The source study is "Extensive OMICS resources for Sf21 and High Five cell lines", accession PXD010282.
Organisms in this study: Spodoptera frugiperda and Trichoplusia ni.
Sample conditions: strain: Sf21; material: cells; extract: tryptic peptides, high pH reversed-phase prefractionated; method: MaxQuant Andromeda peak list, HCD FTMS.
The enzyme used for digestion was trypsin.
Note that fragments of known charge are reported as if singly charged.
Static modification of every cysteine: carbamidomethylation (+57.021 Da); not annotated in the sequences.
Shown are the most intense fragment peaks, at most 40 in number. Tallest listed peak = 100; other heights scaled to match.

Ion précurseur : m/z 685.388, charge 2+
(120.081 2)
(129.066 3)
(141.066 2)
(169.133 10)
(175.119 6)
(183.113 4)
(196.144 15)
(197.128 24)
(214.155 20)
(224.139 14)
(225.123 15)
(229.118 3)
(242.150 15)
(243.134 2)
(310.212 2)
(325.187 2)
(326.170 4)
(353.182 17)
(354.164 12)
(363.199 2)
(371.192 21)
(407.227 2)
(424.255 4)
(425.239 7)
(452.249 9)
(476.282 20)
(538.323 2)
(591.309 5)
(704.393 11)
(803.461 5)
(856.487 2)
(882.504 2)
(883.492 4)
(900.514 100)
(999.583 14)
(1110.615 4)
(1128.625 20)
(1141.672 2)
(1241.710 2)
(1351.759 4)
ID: QLEVPVLDLTSR
P(correct): 0.99
Runners-up: none
Modifications: none
Theoretical neutral mass: 1368.7613 Da
Explained intensity: 90%
Bonds covered: 10 of 11
Observed mass: 1368.761 Da
Residues whose order the peaks leave open: T10-S11
Ion assignments: 175.119 (y1), 363.199 (y3), 476.282 (y4), 591.309 (y5), 704.393 (y6), 803.461 (y7), 900.514 (y8), 999.583 (y9), 1128.625 (y10), 1241.710 (y11), 242.150 (b2), 371.192 (b3), 882.504 (y8-H2O), 883.492 (y8-NH3), 1110.615 (y10-H2O), 224.139 (b2-H2O), 225.123 (b2-NH3), 353.182 (b3-H2O), 354.164 (b3-NH3), 452.249 (b4-H2O), 214.155 (a2), 169.133 (int. VP-CO), 197.128 (int. VP), 229.118 (int. EV), 243.134 (int. LE), 310.212 (int. PVL), 326.170 (int. EVP), 425.239 (int. EVPV), 538.323 (int. PVLDL)